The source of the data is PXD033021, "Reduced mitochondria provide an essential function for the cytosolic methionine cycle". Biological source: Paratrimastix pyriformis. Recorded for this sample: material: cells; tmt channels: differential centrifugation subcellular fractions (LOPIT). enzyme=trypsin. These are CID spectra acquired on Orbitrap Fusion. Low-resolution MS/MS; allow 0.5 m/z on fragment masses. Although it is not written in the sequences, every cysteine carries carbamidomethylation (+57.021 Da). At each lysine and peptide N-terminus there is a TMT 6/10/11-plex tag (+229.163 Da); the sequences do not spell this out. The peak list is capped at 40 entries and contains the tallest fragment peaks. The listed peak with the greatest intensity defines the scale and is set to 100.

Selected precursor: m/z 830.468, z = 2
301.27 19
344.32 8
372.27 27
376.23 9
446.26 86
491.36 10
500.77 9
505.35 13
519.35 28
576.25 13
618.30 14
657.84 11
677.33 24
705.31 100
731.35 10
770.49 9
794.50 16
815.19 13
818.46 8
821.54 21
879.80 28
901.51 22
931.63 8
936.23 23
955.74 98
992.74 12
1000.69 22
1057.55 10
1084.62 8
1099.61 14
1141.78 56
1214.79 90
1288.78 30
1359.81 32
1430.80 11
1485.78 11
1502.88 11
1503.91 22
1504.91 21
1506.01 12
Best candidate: AAFGEPVVVDSLAR
How sure: 99%
Also possible: none
Molecular formula: C72[13C]4H123N18[15N]O22
Calculated monoisotopic mass: 1658.9195 Da
Protein match: Uncharacterized protein (PAPYR_10154, A0ABQ8U6N1)
Protein positions: 198-211
Precursor neutral mass: 1658.921 Da
Order not shown by the fragments: P6-V7, S11-A13
Explained peaks: 446.26 = y4 | 955.74 = y9 | 1084.62 = y10 | 1141.78 = y11 | 1288.78 = y12 | 1359.81 = y13 | 301.27 = b1 | 372.27 = b2 | 519.35 = b3 | 576.25 = b4 | 705.31 = b5 | 901.51 = b7 | 1000.69 = b8 | 1099.61 = b9 | 1214.79 = b10 | 1485.78 = b13 | 344.32 = a2 | 491.36 = a3 | 677.33 = a5 | 821.54 = precursor-H2O++